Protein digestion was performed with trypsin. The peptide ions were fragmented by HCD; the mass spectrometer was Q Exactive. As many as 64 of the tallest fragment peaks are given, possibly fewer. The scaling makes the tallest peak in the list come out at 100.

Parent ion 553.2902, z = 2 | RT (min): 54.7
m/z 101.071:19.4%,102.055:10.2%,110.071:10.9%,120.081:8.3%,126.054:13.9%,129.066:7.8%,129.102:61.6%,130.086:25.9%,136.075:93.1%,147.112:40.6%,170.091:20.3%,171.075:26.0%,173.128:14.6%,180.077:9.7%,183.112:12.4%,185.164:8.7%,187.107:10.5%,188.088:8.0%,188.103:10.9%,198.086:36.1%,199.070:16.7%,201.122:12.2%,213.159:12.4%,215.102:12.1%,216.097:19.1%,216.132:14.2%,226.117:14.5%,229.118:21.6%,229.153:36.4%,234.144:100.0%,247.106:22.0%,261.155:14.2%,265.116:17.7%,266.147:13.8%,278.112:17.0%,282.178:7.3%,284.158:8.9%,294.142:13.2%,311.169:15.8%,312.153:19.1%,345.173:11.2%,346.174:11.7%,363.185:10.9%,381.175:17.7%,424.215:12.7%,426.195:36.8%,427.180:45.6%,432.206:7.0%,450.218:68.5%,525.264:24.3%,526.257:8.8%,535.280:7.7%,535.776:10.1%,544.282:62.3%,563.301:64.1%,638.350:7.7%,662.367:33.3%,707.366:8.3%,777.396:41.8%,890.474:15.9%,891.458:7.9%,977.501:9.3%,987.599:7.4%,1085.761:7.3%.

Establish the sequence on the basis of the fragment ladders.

Precursor m/z 553.2902 at 2+ works out to 1104.566 Da neutral mass.

y series, C-terminal end first, starting from the mass of water plus a proton (19.018):
y1 147.112: +128.094 = K
y2 234.144: +87.032 = S
y3 363.185: +129.041 = E
y4 450.218: +87.033 = S
y5 563.301: +113.083 = L/I
y6 662.367: +99.066 = V
y7 777.396: +115.029 = D
y8 890.474: +113.078 = L/I
y9 977.501: +87.027 = S
How far from the last y ion to MH+? 128.07 = Q

Peptide matched to the spectrum: QSLDVLSESK, computed mass 1104.566 Da. The masses do not tell L from I, so that choice is not read from the ladders.

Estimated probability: 99%
Fragment annotation: 101.071 a1; 102.055 imm. E; 129.102 y1-18; 130.086 y1-17; 147.112 y1; 173.128 int. SL-28; 183.112 int. SL-18; 185.164 int. VL-28; 187.107 int. DV-28; 188.103 a2; 198.086 b2-18; 199.070 b2-17; 201.122 int. SL; 213.159 int. VL; 215.102 int. DV; 216.097 b2; 216.132 y2-18; 229.118 int. LD; 234.144 y2; 311.169 b3-18; 312.153 b3-17; 345.173 y3-18; 363.185 y3; 426.195 b4-18; 427.180 b4-17; 432.206 y4-18; 450.218 y4; 525.264 b5-18; 544.282 parent-18^2; 563.301 y5; 638.350 b6-18; 662.367 y6; 777.396 y7; 890.474 y8; 977.501 y9